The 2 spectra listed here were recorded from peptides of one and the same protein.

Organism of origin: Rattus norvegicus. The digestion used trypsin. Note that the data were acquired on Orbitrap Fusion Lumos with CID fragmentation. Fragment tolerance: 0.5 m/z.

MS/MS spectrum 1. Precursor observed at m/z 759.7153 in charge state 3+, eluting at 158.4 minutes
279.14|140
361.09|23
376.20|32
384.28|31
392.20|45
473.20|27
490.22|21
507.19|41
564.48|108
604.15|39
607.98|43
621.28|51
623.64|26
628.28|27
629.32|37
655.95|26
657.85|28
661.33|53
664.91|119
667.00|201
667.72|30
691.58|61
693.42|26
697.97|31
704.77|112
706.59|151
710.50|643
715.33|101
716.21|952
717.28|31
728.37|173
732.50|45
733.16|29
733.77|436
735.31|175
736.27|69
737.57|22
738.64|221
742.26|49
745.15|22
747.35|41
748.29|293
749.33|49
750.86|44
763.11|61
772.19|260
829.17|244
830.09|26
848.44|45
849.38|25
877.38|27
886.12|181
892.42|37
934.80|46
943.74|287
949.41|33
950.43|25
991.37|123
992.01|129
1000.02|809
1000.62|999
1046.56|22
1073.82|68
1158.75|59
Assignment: [TMT6plex]-SIVHPSYNSNTLNNDIM[Oxidation]L
Certainty: 99%
Other possibilities: nothing close
Ions assigned: b(16)²⁺ 1000.02, b(15)²⁺ 943.74, b(12)²⁺ 772.19, b(13)²⁺ 829.17, b(14)²⁺ 886.12, y(6) 735.31, b(11)-H2O²⁺ 706.59, y(2) 279.14, b(16)-H2O²⁺ or b(16)-NH3²⁺ 991.37, b(10)²⁺ 664.91, b(8)²⁺ 564.48, b(11)²⁺ 715.33, y(6) isotope 736.27, y(5) 621.28, y(3) 392.20, y(7) 848.44, b(9)²⁺ 607.98, y(8) 949.41, y(8) isotope 950.43, y(7) isotope 849.38

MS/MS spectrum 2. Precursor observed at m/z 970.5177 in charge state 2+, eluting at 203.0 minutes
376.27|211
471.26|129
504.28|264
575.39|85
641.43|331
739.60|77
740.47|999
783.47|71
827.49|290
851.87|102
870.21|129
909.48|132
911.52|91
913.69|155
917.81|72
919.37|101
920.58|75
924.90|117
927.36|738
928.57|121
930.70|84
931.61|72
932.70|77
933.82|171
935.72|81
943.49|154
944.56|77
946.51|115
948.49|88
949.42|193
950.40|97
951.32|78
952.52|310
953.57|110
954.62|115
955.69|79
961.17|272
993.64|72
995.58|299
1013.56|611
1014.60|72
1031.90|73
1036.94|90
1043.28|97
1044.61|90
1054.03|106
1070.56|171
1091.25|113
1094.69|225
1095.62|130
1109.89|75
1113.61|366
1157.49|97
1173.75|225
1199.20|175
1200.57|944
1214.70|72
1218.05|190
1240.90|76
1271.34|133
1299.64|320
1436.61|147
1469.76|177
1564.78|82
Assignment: [TMT6plex]-LQGIVSWGSGC[Trioxidation]AQK[TMT6plex]
Certainty: 90%
Other possibilities: nothing close
Ions assigned: b(5) 740.47, y(9) 1200.57, y(7) 927.36, b(7) 1013.56, y(8) 1113.61, b(4) 641.43, y(10) 1299.64, b(7)-H2O 995.58, b(6) 827.49, y(2) 504.28, y(1) 376.27, y(12) 1469.76, b(8) 1070.56, b(12) 1436.61, y(7)-H2O 909.48, b(2) 471.26, b(9) 1157.49, y(3) 575.39, b(13) 1564.78, b(10) 1214.70, b(7) isotope 1014.60, y(5) 783.47

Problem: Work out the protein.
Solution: Serine protease 1 (PRSS1, P00760, Bos taurus).

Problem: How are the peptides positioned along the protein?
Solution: SIVHPSYNSNTLNNDIML (93-110), LQGIVSWGSGCAQK (210-223).

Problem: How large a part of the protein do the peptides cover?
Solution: Sequence coverage is 13% (32 of 246 residues).